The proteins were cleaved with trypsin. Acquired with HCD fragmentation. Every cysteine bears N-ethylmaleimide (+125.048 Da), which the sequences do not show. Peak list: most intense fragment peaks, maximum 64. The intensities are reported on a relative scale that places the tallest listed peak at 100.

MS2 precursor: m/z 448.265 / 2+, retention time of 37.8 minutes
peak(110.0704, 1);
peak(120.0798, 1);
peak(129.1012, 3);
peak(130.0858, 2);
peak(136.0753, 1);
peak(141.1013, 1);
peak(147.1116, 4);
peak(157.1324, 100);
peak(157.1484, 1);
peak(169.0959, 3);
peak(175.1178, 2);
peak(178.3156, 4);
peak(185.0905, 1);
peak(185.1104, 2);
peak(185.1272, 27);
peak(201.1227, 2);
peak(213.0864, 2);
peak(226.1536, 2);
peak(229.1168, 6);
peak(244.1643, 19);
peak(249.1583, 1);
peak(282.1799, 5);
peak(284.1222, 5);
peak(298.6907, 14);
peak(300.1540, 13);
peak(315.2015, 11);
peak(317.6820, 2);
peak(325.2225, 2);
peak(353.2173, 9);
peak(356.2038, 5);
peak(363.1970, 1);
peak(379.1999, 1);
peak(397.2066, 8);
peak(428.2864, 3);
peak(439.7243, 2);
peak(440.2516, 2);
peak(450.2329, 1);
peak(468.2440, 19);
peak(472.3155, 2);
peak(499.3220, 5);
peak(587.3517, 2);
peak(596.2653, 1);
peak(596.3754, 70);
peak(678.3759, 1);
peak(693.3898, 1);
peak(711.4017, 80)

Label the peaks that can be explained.
147.11,y_1
244.16,y_2
315.20,y_3
428.29,y_4
499.32,y_5
596.38,y_6
298.69,y_6++
711.40,y_7
356.20,y_7++
185.13,b_2
300.15,b_3
397.21,b_4
468.24,b_5
129.10,y_1-H2O
130.09,y_1-NH3
226.15,y_2-H2O
693.39,y_7-H2O
379.20,b_4-H2O
450.23,b_5-H2O
157.13,a_2
440.25,a_5
141.10,PA-CO internal
169.10,PA internal
185.09,DP-CO internal
201.12,ID-CO internal
213.09,DP internal
229.12,ID internal
282.18,PAL internal
284.12,DPA internal
353.22,PALA internal

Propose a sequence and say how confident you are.
AIDPALAPK
Confidence: very high